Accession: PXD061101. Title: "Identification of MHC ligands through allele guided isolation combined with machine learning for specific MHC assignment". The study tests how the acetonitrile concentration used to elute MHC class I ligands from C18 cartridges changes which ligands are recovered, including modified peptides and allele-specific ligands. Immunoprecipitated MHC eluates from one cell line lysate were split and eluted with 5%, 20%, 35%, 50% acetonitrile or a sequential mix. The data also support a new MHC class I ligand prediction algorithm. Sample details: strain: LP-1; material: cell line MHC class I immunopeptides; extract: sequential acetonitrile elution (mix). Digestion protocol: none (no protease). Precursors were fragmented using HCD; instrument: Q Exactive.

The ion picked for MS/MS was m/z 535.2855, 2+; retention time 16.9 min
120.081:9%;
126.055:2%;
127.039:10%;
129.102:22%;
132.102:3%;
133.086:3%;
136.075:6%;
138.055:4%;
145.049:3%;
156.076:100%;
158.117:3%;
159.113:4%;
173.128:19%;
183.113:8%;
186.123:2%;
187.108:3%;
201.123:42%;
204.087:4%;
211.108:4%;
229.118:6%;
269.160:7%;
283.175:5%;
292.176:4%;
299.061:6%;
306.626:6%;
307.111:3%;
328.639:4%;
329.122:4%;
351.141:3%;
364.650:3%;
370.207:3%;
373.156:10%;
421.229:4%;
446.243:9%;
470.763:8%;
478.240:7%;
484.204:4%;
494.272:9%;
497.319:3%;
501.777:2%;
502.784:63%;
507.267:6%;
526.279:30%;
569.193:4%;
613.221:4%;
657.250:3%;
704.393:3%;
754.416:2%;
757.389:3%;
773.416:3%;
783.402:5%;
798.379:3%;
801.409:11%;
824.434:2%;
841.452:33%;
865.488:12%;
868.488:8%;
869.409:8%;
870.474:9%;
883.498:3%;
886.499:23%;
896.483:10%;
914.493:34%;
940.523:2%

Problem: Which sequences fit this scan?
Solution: EVSERVTLH
Conf.: 99%
Lower-ranked matches: none in contention

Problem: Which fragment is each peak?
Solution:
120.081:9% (?);
126.055:2% (?);
127.039:10% (?);
129.102:22% (?);
132.102:3% (?);
133.086:3% (?);
136.075:6% (?);
138.055:4% (?);
145.049:3% (?);
156.076:100% (y1);
158.117:3% (?);
159.113:4% (internal-VS-CO);
173.128:19% (?);
183.113:8% (?);
186.123:2% (?);
187.108:3% (internal-VS);
201.123:42% (a2);
204.087:4% (?);
211.108:4% (b2-H2O);
229.118:6% (b2);
269.160:7% (y2);
283.175:5% (?);
292.176:4% (?);
299.061:6% (?);
306.626:6% (?);
307.111:3% (?);
328.639:4% (?);
329.122:4% (?);
351.141:3% (?);
364.650:3% (?);
370.207:3% (y3);
373.156:10% (?);
421.229:4% (y7 2+);
446.243:9% (?);
470.763:8% (y8 2+);
478.240:7% (?);
484.204:4% (?);
494.272:9% (?);
497.319:3% (?);
501.777:2% (?);
502.784:63% (?);
507.267:6% (?);
526.279:30% (precursor-H2O 2+);
569.193:4% (?);
613.221:4% (?);
657.250:3% (?);
704.393:3% (?);
754.416:2% (y6);
757.389:3% (?);
773.416:3% (a7);
783.402:5% (b7-H2O);
798.379:3% (?);
801.409:11% (b7);
824.434:2% (?);
841.452:33% (y7);
865.488:12% (?);
868.488:8% (?);
869.409:8% (?);
870.474:9% (?);
883.498:3% (?);
886.499:23% (a8);
896.483:10% (b8-H2O);
914.493:34% (b8);
940.523:2% (y8)

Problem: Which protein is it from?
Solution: Protein odr-4 homolog (ODR4, Q5SWX8), residues 131 to 139.

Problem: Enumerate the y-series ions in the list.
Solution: y1, y2, y3, y6, y7 and y8.

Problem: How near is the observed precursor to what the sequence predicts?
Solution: Theoretical m/z = 535.2855, thus error = +0.1 ppm.

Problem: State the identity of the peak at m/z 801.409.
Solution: The ion observed at m/z 801.409 is b7. It represents the first 7 residues (EVSERVT), charge 1+.